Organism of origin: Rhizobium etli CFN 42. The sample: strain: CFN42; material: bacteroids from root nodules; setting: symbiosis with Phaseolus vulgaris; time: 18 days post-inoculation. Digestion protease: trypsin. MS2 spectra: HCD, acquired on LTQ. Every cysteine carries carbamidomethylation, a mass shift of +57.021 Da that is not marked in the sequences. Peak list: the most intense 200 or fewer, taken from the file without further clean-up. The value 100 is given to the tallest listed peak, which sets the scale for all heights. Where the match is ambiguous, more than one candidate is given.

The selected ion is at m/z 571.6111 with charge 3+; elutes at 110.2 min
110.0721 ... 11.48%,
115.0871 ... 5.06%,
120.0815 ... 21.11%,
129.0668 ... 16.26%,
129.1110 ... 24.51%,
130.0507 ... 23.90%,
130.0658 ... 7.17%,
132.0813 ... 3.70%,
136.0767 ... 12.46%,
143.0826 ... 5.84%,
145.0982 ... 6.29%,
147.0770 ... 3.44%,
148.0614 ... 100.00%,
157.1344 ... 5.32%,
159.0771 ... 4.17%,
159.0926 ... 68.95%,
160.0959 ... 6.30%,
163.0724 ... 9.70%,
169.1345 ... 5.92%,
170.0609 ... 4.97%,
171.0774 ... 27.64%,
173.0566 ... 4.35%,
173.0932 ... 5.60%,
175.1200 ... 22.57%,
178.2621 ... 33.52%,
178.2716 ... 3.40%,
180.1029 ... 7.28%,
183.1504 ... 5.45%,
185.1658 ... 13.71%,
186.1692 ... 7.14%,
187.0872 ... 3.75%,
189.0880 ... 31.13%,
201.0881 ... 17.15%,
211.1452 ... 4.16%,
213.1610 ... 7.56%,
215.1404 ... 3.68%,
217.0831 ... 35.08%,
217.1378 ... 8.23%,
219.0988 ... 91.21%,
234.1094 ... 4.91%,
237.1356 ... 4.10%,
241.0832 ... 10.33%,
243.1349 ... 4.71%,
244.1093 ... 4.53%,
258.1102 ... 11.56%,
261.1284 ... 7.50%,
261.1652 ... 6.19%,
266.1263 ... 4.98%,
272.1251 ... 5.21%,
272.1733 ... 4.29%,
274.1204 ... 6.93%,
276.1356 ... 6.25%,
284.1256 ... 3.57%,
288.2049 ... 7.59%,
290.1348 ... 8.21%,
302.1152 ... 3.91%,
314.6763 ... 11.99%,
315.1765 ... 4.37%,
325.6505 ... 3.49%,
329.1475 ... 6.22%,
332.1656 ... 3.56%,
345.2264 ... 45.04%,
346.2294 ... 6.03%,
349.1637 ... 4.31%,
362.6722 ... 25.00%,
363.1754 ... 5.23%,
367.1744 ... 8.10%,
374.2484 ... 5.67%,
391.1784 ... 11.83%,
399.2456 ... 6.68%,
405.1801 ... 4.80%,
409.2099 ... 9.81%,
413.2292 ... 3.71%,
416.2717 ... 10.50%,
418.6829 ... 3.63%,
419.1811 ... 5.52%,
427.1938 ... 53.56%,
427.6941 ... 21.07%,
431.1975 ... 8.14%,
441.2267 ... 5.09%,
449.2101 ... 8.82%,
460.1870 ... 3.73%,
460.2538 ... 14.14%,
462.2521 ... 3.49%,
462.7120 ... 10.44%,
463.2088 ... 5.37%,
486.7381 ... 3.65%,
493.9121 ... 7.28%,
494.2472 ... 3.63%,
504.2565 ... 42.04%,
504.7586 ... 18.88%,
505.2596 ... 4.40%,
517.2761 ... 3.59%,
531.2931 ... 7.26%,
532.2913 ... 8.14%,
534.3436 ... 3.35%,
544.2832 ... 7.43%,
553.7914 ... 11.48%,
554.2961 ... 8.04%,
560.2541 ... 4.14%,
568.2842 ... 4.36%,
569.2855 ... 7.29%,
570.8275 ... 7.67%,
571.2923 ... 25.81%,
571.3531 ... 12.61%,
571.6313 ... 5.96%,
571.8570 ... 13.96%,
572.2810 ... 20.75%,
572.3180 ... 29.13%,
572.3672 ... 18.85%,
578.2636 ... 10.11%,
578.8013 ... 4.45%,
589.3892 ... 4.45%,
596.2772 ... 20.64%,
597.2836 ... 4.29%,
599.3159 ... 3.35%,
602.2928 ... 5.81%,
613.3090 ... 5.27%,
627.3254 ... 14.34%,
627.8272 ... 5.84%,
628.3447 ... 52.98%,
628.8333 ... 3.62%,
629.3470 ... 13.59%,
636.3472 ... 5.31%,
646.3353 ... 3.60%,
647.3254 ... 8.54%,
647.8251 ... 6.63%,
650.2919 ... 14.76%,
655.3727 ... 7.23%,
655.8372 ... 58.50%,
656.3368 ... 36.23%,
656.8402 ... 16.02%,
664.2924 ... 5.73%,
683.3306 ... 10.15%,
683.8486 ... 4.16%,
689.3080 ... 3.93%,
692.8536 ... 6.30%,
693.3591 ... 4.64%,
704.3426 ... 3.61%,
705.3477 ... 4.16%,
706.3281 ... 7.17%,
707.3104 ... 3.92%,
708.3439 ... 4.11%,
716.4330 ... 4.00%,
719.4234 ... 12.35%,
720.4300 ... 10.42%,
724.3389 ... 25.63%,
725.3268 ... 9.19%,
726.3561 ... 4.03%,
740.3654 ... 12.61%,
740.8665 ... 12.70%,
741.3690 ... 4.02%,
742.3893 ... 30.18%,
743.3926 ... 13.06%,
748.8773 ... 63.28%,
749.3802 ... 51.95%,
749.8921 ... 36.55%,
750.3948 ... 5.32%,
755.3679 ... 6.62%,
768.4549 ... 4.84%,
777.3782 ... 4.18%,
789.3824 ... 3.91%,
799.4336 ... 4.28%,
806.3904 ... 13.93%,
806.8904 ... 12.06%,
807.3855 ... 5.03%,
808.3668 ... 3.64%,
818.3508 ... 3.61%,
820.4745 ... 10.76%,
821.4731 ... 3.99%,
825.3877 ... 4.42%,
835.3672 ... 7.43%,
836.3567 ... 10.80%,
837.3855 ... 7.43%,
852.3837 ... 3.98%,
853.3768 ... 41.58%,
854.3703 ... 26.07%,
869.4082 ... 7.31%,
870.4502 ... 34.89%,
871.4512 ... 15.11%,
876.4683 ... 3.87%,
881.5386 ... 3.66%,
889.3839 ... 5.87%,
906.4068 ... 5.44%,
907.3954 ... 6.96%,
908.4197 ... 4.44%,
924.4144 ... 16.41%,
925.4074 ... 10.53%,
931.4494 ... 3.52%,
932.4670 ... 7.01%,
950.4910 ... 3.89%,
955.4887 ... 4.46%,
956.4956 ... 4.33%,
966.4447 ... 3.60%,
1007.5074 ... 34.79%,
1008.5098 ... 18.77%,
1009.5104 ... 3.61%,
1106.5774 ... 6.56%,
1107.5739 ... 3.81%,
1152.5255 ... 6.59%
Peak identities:
mz,ion
175.1200,y1
288.2049,y2
345.2264,y3
460.2538,y4
531.2931,y5
628.3447,y6
314.6763,y6++
742.3893,y7
870.4502,y8
1007.5074,y9
504.2565,y9++
1106.5774,y10
553.7914,y10++
627.3254,y11++
655.8372,y12++
748.8773,y13++
806.3904,y14++
217.0831,b2
460.1870,b4
706.3281,b6
647.3254,y12-NH3++
740.3654,y13-NH3++
189.0880,a2
284.1256,internal PAD
391.1784,internal WGF
441.2267,internal GFVH
110.0721,imm(H)
120.0815,imm(F)
159.0926,imm(W)
160.0959,imm(W) 13C
315.1765,y6++ 13C
346.2294,y3 13C
504.7586,y9++ 13C
505.2596,y9++ 13C2
554.2961,y10++ 13C
627.8272,y11++ 13C
629.3470,y6 13C
647.8251,y12-NH3++ 13C
656.3368,y12++ 13C
656.8402,y12++ 13C2
740.8665,y13-NH3++ 13C
741.3690,y13-NH3++ 13C2
743.3926,y7 13C
749.3802,y13++ 13C
806.8904,y14++ 13C
807.3855,y14++ 13C2
871.4512,y8 13C
1008.5098,y9 13C
1009.5104,y9 13C2
1107.5739,y10 13C
Sequence: TDWGFVHQNPADGLR, confident, 99%
Modified residues: none | Monoisotopic mass: 1711.8067 Da | Precursor mass error: +2.8 ppm | Explained intensity: 39% | Bond coverage: 14 of 14 | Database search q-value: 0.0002 | Source protein: Probable phosphonate ABC transporter, ATP-binding protein (RHE_CH00163, Q2KDU8) | Stretches of unproven order: none